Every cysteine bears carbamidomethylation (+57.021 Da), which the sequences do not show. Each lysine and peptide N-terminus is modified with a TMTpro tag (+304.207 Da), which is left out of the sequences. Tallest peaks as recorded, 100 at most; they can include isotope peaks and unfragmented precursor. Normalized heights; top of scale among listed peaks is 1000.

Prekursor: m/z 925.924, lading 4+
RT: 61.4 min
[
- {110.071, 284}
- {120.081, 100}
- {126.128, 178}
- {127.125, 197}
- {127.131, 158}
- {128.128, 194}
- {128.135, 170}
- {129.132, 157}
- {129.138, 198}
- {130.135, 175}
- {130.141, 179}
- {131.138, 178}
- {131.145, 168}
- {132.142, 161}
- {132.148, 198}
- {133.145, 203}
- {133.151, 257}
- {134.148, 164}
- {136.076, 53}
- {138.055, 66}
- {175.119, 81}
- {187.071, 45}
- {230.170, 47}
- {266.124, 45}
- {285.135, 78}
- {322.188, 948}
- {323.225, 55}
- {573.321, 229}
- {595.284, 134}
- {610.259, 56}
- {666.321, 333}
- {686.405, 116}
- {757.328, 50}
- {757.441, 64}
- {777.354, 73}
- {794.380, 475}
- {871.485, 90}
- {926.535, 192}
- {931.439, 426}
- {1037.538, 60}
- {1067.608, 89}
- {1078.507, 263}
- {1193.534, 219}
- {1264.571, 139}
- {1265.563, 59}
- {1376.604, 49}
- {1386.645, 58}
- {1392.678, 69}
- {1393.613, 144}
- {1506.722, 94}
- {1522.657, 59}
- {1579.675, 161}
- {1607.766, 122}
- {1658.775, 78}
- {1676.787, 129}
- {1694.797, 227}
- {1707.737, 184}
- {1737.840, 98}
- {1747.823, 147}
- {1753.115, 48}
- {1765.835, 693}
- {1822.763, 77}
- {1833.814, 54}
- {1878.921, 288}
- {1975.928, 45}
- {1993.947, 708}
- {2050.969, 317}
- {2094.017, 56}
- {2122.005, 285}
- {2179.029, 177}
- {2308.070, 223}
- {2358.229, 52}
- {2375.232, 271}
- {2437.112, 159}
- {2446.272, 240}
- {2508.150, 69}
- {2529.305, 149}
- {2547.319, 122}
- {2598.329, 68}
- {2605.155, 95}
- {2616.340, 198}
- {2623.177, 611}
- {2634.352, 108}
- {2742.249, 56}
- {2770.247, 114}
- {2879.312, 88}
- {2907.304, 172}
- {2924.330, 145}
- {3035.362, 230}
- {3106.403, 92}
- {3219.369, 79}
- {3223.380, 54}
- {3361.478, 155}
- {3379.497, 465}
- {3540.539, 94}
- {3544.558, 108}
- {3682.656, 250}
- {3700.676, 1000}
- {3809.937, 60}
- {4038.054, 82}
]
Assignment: TMTNERPEENTSAIDGAGEEADFHQASADFR [0.99]
Molecular formula: C147[13C]7H235N43[15N]2O59S | Bond coverage: 21 of 30 | Source protein: HECT-type E3 ubiquitin transferase (Hecw2, D4ADD3) | Organism: Rattus norvegicus | Precursor neutral mass: 3699.667 Da
Peak assignments: prec at 3700.676; y2 at 322.188; b15 at 1993.947; b13 at 1765.835; b22 at 2623.177; y7 at 794.380; b29 at 3379.497; y8 at 931.439; y6 at 666.321; b16 at 2050.969; b14 at 1878.921; b17 at 2122.005; imm. H at 110.071; y9 at 1078.507; reporter ion at 133.151; b25 at 3035.362; b12 at 1694.797; b19 at 2308.070; y10 at 1193.534; reporter ion at 133.145; reporter ion at 132.148; reporter ion at 129.138; reporter ion at 127.125; reporter ion at 128.128; y16 at 1707.737; reporter ion at 130.141; reporter ion at 131.138; reporter ion at 126.128; b18 at 2179.029; reporter ion at 130.135; b24 at 2907.304; reporter ion at 128.135; reporter ion at 131.145; reporter ion at 134.148; y14 at 1579.675; reporter ion at 132.142; b20 at 2437.112; reporter ion at 127.131; reporter ion at 129.132; b29-H2O at 3361.478; b13-H2O at 1747.823; y12 at 1393.613; y11 at 1264.571; y5 at 595.284; b12-H2O at 1676.787; b11 at 1607.766; b23 at 2770.247; imm. F at 120.081; a13 at 1737.840; b22-H2O at 2605.155; b10 at 1506.722; b26 at 3106.403; a24 at 2879.312; y1 at 175.119; FH internal at 285.135; y17 at 1822.763; y7-NH3 at 777.354; b21 at 2508.150; b9 at 1392.678; b6 at 1037.538; y13 at 1522.657; a23 at 2742.249; a17 at 2094.017; HQ internal at 266.124; b15-H2O at 1975.928; GE internal at 187.071

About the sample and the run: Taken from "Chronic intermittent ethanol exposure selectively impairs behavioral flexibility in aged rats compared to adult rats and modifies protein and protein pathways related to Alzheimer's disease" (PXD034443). Organism of origin: Rattus norvegicus. Experimental condition: material: hippocampus; time: young adult (8 weeks old at start); tmt mix: ethanol gavage and water gavage rats; fraction: 3. The digestion used trypsin. MS used: Q Exactive HF.